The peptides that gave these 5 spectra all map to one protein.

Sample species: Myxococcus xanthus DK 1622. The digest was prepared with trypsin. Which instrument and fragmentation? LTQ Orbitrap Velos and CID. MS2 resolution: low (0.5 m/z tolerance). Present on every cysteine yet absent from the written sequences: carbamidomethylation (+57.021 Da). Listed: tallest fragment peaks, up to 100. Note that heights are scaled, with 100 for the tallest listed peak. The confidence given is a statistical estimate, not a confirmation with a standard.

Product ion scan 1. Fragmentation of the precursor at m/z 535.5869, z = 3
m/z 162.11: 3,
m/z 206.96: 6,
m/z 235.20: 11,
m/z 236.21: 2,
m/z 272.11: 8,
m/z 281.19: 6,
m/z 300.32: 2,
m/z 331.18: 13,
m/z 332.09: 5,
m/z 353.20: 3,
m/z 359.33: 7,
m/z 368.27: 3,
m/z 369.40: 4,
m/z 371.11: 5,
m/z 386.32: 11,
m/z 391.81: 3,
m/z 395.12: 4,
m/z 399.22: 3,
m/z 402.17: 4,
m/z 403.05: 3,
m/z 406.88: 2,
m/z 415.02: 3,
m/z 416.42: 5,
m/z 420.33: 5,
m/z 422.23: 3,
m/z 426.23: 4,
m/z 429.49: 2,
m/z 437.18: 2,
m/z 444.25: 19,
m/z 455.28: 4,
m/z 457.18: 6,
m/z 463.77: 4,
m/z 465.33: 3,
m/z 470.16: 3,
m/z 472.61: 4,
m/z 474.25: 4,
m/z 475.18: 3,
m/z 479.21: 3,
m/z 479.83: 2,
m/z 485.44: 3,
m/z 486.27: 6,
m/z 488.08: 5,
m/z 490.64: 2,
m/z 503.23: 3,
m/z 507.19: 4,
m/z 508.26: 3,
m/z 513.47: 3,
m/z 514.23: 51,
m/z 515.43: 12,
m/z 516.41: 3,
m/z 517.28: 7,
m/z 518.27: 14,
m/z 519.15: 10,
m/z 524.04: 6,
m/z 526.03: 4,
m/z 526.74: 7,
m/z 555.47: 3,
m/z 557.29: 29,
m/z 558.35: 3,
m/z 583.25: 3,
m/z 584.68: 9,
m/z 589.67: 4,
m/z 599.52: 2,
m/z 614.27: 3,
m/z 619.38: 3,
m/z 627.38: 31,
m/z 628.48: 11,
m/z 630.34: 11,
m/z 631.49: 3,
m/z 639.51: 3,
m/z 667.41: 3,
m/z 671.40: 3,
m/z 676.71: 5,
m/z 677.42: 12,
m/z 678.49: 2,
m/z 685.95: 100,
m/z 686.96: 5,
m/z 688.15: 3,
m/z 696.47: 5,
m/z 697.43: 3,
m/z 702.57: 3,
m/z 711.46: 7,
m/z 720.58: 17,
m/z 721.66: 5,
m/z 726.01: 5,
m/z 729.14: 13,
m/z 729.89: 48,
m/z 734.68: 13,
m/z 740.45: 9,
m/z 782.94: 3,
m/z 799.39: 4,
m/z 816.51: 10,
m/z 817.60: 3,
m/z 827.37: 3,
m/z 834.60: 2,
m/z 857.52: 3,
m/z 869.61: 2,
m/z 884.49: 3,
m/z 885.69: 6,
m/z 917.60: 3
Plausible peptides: {"FSDSNHTWDLNLR": "very high"}
Fragment ions: [(630.34, "y_5+"), (816.51, "y_6+"), (917.60, "y_7+"), (584.68, "y_9++"), (685.95, "y_11++"), (235.20, "b_2+"), (437.18, "b_4+"), (720.58, "y_12-H2O++"), (386.32, "b_7-H2O++"), (631.49, "y_5+ isotope"), (817.60, "y_6+ isotope")]

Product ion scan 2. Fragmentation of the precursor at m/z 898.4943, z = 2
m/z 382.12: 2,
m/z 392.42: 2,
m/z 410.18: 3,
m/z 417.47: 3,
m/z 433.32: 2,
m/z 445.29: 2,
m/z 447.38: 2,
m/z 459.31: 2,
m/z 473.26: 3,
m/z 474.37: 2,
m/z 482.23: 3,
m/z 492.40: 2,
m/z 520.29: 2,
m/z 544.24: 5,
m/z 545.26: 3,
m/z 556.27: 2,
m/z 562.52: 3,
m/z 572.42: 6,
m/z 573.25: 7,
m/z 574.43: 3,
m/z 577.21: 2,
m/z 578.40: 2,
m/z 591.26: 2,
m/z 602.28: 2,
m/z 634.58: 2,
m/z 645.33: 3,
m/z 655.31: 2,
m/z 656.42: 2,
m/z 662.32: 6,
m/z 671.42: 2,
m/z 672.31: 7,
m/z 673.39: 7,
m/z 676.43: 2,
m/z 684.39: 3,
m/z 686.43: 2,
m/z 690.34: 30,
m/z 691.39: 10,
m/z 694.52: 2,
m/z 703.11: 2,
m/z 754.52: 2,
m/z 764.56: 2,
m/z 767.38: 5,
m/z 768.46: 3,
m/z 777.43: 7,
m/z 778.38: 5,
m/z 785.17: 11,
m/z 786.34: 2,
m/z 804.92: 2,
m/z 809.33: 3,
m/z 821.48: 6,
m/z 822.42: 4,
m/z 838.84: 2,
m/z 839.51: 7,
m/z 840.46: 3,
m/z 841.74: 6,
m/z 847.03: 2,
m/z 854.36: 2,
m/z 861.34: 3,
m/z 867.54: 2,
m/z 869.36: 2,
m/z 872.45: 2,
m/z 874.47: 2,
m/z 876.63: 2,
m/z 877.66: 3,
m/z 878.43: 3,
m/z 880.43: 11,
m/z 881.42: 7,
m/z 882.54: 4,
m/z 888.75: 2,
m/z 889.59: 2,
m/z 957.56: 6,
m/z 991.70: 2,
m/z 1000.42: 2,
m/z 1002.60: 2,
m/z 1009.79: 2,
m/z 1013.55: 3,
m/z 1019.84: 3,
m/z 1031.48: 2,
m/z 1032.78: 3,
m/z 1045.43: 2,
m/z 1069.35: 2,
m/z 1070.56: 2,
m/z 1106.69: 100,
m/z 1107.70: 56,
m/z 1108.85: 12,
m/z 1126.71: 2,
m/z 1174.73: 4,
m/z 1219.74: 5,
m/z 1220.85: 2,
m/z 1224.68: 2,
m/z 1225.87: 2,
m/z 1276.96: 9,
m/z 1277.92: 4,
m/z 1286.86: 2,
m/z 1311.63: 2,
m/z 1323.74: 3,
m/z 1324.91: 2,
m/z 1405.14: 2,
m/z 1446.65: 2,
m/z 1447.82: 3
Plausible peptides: {"YVEQGLPLGPAVVFLHG": "very high"}
Fragment ions: [(473.26, "y_4+"), (572.42, "y_5+"), (671.42, "y_6+"), (839.51, "y_8+"), (1106.69, "y_11+"), (1219.74, "y_12+"), (1276.96, "y_13+"), (520.29, "b_4+"), (690.34, "b_6+"), (957.56, "b_9+"), (1224.68, "b_12+"), (1323.74, "b_13+"), (821.48, "y_8-H2O+"), (672.31, "b_6-H2O+"), (673.39, "b_6-NH3+"), (662.32, "a_6+"), (691.39, "b_6+ isotope"), (822.42, "y_8-H2O+ isotope"), (840.46, "y_8+ isotope"), (1107.70, "y_11+ isotope"), (1220.85, "y_12+ isotope"), (1225.87, "b_12+ isotope"), (1277.92, "y_13+ isotope"), (1324.91, "b_13+ isotope")]

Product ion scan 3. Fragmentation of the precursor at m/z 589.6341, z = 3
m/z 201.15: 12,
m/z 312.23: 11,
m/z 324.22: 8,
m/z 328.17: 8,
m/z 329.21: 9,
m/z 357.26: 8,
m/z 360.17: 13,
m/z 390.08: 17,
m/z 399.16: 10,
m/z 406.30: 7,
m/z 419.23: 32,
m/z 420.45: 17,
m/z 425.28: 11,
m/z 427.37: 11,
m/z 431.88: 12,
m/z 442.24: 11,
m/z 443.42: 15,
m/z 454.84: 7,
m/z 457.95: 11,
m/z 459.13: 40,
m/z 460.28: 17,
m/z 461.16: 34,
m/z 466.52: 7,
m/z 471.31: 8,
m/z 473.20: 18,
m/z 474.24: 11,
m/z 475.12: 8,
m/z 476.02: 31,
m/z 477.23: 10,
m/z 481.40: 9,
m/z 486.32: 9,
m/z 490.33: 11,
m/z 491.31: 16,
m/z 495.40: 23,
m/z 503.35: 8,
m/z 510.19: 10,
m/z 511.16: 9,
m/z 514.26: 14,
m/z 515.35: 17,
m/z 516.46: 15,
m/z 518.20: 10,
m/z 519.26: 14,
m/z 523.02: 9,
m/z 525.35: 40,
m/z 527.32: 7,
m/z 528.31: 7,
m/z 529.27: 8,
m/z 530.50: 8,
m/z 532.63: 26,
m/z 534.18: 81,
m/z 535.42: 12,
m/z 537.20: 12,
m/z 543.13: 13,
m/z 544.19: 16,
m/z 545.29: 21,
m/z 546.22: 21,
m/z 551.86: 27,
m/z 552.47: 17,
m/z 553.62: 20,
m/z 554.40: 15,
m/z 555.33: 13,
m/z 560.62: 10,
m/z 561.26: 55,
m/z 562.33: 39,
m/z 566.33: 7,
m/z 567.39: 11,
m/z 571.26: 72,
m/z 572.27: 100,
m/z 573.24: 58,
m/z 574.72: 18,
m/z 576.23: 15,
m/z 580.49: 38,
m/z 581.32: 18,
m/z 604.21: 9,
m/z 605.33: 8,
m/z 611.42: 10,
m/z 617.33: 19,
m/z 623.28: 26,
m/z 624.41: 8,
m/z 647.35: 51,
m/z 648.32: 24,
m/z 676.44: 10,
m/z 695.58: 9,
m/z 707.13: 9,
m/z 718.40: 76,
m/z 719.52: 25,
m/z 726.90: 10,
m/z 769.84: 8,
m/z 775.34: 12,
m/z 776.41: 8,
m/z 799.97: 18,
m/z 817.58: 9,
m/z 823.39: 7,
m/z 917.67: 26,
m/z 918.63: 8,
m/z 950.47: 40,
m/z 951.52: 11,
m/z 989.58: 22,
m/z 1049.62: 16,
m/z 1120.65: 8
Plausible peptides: {"SMGSFIAQQVALDFPR": "very high"}
Fragment ions: [(419.23, "y_3+"), (534.18, "y_4+"), (647.35, "y_5+"), (324.22, "y_5++"), (718.40, "y_6+"), (817.58, "y_7+"), (473.20, "y_8++"), (537.20, "y_9++"), (510.19, "b_5+"), (623.28, "b_6+"), (950.47, "b_9+"), (476.02, "b_9++"), (525.35, "b_10++"), (1120.65, "b_11+"), (561.26, "b_11++"), (617.33, "b_12++"), (624.41, "b_6+ isotope"), (648.32, "y_5+ isotope"), (719.52, "y_6+ isotope"), (951.52, "b_9+ isotope")]

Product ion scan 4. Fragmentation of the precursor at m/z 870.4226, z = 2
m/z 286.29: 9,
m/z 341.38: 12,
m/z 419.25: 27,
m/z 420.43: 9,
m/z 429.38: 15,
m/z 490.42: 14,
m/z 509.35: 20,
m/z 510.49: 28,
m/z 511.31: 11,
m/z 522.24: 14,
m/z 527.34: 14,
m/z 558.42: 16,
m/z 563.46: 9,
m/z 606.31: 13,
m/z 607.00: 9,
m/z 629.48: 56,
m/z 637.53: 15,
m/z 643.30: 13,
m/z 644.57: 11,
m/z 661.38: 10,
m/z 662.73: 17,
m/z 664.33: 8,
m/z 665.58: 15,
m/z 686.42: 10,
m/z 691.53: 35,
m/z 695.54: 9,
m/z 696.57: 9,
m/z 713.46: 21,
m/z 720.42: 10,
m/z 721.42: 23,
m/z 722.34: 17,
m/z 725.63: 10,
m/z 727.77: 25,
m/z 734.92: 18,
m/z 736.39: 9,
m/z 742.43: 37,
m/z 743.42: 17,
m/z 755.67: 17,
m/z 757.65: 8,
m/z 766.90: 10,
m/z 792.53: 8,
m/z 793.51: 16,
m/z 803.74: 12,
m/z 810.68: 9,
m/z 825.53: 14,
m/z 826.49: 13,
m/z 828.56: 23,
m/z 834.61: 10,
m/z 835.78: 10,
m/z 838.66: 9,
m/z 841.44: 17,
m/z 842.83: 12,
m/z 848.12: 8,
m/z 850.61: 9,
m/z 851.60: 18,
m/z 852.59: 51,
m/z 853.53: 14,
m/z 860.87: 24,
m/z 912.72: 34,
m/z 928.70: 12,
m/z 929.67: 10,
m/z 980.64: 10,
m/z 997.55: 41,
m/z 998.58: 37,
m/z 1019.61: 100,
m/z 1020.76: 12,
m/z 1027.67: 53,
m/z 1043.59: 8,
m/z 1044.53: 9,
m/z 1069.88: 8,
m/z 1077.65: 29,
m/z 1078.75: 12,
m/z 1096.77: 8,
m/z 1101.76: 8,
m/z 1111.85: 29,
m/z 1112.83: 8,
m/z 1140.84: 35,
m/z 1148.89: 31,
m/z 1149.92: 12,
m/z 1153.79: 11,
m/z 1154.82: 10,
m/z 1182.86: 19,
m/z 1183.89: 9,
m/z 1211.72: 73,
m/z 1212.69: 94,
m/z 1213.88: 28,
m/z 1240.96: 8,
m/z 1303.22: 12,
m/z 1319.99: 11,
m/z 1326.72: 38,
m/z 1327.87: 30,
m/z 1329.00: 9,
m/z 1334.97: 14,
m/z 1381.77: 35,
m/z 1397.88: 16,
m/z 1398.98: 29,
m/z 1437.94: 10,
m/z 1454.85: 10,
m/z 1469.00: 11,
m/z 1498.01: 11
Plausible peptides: {"VWQDALDGLLAEDHSA": "very high"}
Fragment ions: [(429.38, "y_4+"), (558.42, "y_5+"), (629.48, "y_6+"), (742.43, "y_7+"), (912.72, "y_9+"), (1027.67, "y_10+"), (1140.84, "y_11+"), (1211.72, "y_12+"), (1326.72, "y_13+"), (1454.85, "y_14+"), (286.29, "b_2+"), (713.46, "b_6+"), (828.56, "b_7+"), (1111.85, "b_10+"), (1182.86, "b_11+"), (695.54, "b_6-H2O+"), (810.68, "b_7-H2O+"), (980.64, "b_9-H2O+"), (743.42, "y_7+ isotope"), (1112.83, "b_10+ isotope"), (1183.89, "b_11+ isotope"), (1327.87, "y_13+ isotope")]

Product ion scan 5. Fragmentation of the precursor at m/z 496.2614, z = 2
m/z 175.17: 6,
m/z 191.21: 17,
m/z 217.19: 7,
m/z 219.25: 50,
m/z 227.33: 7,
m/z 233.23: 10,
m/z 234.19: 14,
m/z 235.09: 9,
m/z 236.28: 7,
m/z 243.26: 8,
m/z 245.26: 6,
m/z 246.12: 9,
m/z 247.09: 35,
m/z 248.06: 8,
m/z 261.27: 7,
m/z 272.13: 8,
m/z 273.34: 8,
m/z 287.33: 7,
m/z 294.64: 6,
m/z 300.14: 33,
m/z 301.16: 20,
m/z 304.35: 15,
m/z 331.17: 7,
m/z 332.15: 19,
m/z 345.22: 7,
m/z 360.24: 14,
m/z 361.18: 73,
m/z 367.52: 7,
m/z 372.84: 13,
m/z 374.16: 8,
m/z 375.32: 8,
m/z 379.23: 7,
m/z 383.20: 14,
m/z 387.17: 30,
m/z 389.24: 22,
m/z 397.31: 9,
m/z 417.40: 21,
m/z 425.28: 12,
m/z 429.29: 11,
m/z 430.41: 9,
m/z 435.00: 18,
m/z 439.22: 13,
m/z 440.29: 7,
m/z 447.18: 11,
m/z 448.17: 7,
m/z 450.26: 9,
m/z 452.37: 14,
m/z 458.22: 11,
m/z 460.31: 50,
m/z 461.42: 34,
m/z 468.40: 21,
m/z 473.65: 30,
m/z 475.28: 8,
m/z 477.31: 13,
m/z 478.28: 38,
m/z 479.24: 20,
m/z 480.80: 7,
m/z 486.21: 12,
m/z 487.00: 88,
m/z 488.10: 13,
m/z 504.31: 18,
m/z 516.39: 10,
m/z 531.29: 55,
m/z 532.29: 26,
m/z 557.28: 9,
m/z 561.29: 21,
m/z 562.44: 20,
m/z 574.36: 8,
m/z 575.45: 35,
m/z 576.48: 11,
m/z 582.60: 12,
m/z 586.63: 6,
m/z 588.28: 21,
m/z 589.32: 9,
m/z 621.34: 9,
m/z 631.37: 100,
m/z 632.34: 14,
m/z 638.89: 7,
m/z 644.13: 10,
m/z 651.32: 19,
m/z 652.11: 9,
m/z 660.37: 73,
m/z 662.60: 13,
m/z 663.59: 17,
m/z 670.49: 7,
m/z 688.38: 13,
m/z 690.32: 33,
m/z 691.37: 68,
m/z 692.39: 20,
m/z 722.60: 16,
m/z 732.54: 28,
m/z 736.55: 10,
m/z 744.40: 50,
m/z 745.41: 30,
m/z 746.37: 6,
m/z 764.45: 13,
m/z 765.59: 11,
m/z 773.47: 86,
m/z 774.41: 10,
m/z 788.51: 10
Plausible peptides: {"AFLEAVGER": "very high"}
Fragment ions: [(175.17, "y_1+"), (361.18, "y_3+"), (460.31, "y_4+"), (531.29, "y_5+"), (660.37, "y_6+"), (773.47, "y_7+"), (219.25, "b_2+"), (332.15, "b_3+"), (631.37, "b_6+"), (688.38, "b_7+"), (670.49, "b_7-H2O+"), (191.21, "a_2+"), (487.00, "precursor-H2O++"), (632.34, "b_6+ isotope"), (774.41, "y_7+ isotope")]

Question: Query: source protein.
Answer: Hydrolase, alpha/beta fold family (MXAN_0201, Q1DFU0).

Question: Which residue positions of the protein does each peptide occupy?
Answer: YVEQGLPLGPAVVFLHG (63-79), FSDSNHTWDLNLR (80-92), AFLEAVGER (129-137), SMGSFIAQQVALDFPR (145-160), VWQDALDGLLAEDHSA (230-245).

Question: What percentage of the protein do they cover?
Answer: Covered residues: 71/314 (23%).